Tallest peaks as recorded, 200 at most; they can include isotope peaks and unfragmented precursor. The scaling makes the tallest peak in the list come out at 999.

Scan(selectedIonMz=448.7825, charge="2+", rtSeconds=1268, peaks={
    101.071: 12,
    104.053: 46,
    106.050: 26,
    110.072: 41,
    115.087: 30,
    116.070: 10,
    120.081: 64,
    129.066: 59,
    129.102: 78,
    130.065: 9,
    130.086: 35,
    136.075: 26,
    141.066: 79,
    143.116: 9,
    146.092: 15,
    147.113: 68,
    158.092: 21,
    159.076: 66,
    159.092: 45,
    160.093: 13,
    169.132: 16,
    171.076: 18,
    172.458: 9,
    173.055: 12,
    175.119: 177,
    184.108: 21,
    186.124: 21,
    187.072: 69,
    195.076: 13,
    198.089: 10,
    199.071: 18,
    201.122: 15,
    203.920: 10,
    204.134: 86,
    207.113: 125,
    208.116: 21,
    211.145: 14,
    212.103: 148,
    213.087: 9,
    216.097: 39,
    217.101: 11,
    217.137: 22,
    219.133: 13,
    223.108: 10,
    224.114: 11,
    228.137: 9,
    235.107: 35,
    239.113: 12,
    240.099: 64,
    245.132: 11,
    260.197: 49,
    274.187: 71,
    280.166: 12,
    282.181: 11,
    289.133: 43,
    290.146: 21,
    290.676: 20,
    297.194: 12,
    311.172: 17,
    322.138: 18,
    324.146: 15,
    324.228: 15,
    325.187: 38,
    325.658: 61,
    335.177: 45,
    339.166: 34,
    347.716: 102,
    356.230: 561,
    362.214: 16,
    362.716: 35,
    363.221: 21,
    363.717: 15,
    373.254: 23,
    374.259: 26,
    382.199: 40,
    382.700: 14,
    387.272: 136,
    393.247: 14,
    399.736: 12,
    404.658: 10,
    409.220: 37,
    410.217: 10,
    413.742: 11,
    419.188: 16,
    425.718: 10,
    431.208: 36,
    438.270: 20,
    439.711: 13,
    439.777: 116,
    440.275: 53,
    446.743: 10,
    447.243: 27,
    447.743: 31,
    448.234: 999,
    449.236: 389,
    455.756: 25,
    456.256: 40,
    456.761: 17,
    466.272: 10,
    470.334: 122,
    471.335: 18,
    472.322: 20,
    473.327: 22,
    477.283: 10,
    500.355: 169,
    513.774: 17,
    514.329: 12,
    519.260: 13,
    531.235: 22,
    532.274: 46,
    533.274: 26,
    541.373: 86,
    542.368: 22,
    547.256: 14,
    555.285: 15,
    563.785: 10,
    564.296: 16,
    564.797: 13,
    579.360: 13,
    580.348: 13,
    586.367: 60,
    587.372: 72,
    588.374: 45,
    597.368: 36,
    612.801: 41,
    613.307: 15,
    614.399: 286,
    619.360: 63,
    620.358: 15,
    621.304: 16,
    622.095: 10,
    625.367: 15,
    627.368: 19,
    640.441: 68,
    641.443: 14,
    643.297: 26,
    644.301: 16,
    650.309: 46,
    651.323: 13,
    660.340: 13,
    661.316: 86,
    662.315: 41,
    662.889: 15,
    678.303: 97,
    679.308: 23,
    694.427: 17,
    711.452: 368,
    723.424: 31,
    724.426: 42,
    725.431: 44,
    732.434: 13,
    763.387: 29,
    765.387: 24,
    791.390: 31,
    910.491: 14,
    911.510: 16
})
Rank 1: QQVAPLLK
ID confidence: probable, 90%
Chemical formula: C41H73N11O11
Calculated mass: 895.5491 Da
Intensity explained: 12%
Bond coverage: 5 of 7
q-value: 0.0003
Source protein: Endolytic murein transglycosylase (mltG, F0REP8)
Taxon: Cellulophaga lytica
Peak identities: a1+ = 101.071, y1-H2O+ = 129.102, y1-NH3+ = 130.086, y1+ = 147.113, b2-H2O+ = 239.113, b2-NH3+ = 240.099, y2+ = 260.197, b3-NH3+ = 339.166, b4-H2O+ = 409.220, prec-H2O++ = 439.777, prec-H2O++ M+1 = 440.275, y4+ = 470.334, y4+ M+1 = 471.335, y5+ = 541.373, b6-H2O+ = 619.360, b6-H2O+ M+1 = 620.358, y6+ = 640.441, y6+ M+1 = 641.443, b7-H2O+ = 732.434
Apparently also in the isolation window: ADPNILVR, 2+, precursor 449.26. Ions: y1+ = 175.119, b2+ = 187.072, y2+ = 274.187, y3+ = 387.272, y4+ = 500.355, y5+ = 614.399, y6+ = 711.452

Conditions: Species in the dataset: Cellulophaga lytica and Pseudosulfitobacter pseudonitzschiae. The digest was prepared with trypsin. MS/MS on Orbitrap Exploris 480, fragmentation by HCD.